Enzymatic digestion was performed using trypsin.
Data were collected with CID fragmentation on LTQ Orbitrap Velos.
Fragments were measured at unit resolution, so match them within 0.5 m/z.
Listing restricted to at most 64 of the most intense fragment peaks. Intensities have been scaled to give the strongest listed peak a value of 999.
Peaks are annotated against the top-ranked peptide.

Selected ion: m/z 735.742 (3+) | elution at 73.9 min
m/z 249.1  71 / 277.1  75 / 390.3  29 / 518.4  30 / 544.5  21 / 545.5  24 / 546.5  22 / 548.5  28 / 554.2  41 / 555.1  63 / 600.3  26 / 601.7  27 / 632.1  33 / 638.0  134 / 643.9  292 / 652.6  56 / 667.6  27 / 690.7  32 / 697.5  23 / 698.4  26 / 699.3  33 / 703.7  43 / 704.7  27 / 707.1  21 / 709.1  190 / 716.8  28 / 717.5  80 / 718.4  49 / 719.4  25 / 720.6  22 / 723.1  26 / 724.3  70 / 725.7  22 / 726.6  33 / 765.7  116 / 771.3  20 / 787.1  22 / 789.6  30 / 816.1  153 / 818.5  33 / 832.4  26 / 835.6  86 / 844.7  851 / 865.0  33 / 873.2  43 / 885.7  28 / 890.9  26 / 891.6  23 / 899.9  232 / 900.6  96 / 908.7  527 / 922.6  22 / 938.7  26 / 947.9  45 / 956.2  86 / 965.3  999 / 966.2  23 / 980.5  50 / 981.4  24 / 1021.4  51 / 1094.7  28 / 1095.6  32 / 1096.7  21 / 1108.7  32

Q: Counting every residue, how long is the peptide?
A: 20 residues in total.

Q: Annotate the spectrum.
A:
y12^2	652.6
y13^2 +L	709.1
y14^2 +I	765.7
y15^2 +T	816.1
y16^2 +G	844.7
y17^2 +Q	908.7
y18^2 +L	965.3
b2 +YL	277.1
b3 +L	390.3
b4 +Q	518.4
b7 +GTI	789.6
y16-H2O^2	835.6
y18-H2O^2	956.2
a2	249.1
y17-H2O^2 or y17-NH3^2	899.9

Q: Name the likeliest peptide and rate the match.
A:
- YLLQGTILTDVDETVAGIKR | 0.99

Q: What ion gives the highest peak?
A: m/z 965.3: y18^2, the last 18 residues (LQGTILTDVDETVAGIKR), charge 2+.

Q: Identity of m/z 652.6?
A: m/z: 652.6 | Ion: y12^2 | Description: the last 12 residues (TDVDETVAGIKR), charge 2+